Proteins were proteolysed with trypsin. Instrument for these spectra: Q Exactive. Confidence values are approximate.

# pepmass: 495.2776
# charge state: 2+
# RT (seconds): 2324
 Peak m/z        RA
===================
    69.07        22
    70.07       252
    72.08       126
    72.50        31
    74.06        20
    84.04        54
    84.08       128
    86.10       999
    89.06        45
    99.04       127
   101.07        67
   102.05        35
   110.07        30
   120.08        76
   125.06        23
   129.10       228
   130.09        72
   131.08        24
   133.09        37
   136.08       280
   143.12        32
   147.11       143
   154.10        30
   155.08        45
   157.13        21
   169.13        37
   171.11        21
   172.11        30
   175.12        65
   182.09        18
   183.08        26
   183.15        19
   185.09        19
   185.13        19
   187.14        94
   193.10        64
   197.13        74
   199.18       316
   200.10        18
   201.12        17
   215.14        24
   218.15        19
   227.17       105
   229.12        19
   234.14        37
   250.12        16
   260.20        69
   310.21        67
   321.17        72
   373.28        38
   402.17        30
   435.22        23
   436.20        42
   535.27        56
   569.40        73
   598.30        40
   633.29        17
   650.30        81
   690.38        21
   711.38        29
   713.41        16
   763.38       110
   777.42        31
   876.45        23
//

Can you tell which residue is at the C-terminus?
It is lysine (K).

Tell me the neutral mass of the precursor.
Computed: 988.541 Da. Method: (m/z − 1.00728) × 2.

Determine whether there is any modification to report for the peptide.
Negative.

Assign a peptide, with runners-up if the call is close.
ILIDVDSSK
Match probability: 0.99

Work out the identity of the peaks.
Imm-V: 72.08
Imm-K-17: 84.08
Imm-L/I: 86.10
y1-18: 129.10
y1-17: 130.09
y1: 147.11
a2: 199.18
internal-ID-28: 201.12
b2: 227.17
internal-ID: 229.12
y2: 234.14
y3: 321.17
y4: 436.20
y5: 535.27
y6: 650.30
y7: 763.38